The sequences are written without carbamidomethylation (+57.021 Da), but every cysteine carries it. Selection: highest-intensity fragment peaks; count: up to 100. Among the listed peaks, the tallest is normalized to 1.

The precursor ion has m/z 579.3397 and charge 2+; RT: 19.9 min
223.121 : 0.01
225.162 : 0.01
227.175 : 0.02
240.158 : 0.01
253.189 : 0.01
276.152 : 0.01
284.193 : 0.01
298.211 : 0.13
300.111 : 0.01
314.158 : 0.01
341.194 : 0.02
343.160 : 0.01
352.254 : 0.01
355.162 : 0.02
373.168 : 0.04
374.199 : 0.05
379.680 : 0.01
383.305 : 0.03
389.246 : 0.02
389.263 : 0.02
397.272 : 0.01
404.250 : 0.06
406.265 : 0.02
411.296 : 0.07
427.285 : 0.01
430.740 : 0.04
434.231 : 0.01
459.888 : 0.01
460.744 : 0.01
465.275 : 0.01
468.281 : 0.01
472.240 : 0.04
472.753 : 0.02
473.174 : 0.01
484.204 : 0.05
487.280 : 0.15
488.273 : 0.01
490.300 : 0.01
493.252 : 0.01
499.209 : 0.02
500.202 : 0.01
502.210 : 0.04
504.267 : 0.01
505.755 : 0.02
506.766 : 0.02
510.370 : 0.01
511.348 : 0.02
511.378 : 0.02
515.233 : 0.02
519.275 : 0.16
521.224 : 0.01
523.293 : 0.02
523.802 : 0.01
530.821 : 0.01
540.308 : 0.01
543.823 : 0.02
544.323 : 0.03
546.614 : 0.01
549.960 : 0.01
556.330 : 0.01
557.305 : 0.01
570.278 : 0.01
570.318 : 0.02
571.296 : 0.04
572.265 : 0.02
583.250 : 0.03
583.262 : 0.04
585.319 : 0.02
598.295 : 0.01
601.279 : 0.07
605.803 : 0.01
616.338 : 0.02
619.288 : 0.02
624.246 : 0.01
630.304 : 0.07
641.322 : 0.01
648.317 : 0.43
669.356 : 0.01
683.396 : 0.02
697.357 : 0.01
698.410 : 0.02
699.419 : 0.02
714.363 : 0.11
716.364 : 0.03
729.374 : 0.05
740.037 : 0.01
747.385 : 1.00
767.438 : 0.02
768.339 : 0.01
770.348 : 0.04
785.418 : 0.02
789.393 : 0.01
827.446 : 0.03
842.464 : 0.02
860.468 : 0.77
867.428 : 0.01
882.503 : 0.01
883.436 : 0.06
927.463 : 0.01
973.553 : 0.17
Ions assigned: y2 276.152, y3 404.250, y4 519.275, y5 648.317, y6 747.385, y6^2 374.199, y7 860.468, y7^2 430.740, y8 973.553, y8^2 487.280, y9^2 543.823, b3 298.211, b4 411.296, b5 510.370, y5-18 630.304, y6-18 729.374, y7-18 842.464, internal-LI 227.175, internal-EDK-18 355.162, internal-EDK 373.168, internal-VEDK 472.240, internal-EDKE 502.210, y9^2 M+1 544.323
Peptide call: ALIIVEDKEK
P(correct): 99%
Cleavages seen: 8 of 9
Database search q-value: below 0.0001
Source protein: ATP-dependent RNA helicase RhlE (rhlE_2, A0AAC9D2T9)
Location: 71-80
Neutral mass: 1156.665 Da

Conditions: The sample derives from Flavobacterium sp. F52. Sample conditions: strain: DSM2064 (UW101); material: whole cells; medium: minimal A medium with xyloglucan. Digest: trypsin. The experiment used Orbitrap Fusion as its mass spectrometer.